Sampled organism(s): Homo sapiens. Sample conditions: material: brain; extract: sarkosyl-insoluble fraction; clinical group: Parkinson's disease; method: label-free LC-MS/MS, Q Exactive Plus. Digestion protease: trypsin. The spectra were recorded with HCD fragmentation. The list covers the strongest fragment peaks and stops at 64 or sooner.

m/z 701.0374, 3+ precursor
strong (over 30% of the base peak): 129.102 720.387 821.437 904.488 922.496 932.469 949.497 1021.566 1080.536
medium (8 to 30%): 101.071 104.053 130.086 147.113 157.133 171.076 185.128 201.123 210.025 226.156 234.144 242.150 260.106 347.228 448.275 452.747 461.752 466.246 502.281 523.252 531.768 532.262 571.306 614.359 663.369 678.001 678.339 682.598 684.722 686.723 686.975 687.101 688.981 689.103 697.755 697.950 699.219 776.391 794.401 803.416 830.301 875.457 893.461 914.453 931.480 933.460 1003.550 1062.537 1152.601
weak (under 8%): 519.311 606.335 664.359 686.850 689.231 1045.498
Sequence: KPPPATGTATVMQTGGSATLSK (99%)
Modifications: none; Molecular formula: C89H153N25O31S; Monoisotopic mass: 2100.0885 Da; Precursor mass error: +0.9 ppm; Cleavages seen: 11 of 21; Precursor neutral mass: 2100.090 Da
Annotated peaks:
immonium Q 101.071
immonium M 104.053
y1-H2O+ 129.102
y1-NH3+ 130.086
y1+ 147.113
internal-TV 201.123
b2+ 226.156
y2+ 234.144
internal-MQ 260.106
y3+ 347.228
y4+ 448.275
b10-H2O++ 452.747
b10++ 461.752
y10-H2O++ 466.246
y5-NH3+ 502.281
y5+ 519.311
y11-H2O++ 531.768
y11-NH3++ 532.262
y7+ 663.369
y8+ 720.387
y9-H2O+ 803.416
b10-H2O+ 904.488
b10+ 922.496
y10-H2O+ 931.480
y10-NH3+ 932.469
y10+ 949.497
b11-H2O+ 1003.550
b11+ 1021.566
y11-H2O+ 1062.537
y11+ 1080.536
b12+ 1152.601